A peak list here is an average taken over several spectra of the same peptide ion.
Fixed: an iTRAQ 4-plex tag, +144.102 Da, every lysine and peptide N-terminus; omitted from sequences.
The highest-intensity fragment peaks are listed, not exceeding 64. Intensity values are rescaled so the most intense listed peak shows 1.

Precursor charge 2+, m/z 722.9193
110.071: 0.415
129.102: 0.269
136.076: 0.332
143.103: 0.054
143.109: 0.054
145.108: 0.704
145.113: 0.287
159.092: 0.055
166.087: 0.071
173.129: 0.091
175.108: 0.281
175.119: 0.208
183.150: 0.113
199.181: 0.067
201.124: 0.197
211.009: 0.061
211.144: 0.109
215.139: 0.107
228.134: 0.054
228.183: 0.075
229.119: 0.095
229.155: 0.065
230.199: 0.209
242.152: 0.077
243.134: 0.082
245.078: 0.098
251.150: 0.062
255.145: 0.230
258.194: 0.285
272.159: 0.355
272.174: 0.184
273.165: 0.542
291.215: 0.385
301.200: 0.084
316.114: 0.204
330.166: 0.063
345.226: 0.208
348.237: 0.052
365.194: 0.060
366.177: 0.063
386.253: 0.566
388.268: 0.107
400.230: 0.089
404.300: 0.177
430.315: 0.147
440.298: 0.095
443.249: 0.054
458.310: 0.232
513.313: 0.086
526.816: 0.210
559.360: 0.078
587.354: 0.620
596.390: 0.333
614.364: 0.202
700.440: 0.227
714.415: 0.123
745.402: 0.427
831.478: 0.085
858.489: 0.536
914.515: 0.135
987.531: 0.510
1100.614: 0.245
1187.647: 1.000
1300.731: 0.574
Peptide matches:
1) ISLEIMTLQPR, firm
Modifications: only the fixed ones
Chemical formula: C61[13C]3H113N16[15N]O18S
Calculated mass: 1443.8241 Da
Share of listed intensity explained: 53%
Cleavages seen: 10 of 10
Explained peaks:
whole tag: 145.108
int. SL-28: 173.129
y1: 175.119
int. SL: 201.124
int. TL: 215.139
a1: 230.199
int. LQ: 242.152
int. LE: 243.134
y2-17: 255.145
b1: 258.194
y2: 272.174
int. SLE: 330.166
b2: 345.226
y3: 400.230
a3: 430.315
b3-18: 440.298
int. SLEI: 443.249
b3: 458.310
y4: 513.313
a4: 559.360
b4: 587.354
y5: 614.364
b5: 700.440
y6: 745.402
b6: 831.478
y7: 858.489
b7-18: 914.515
y8: 987.531
y9: 1100.614
y10: 1187.647

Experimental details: The sample was taken from Plasmodium falciparum. Ion dissociation was performed by HCD.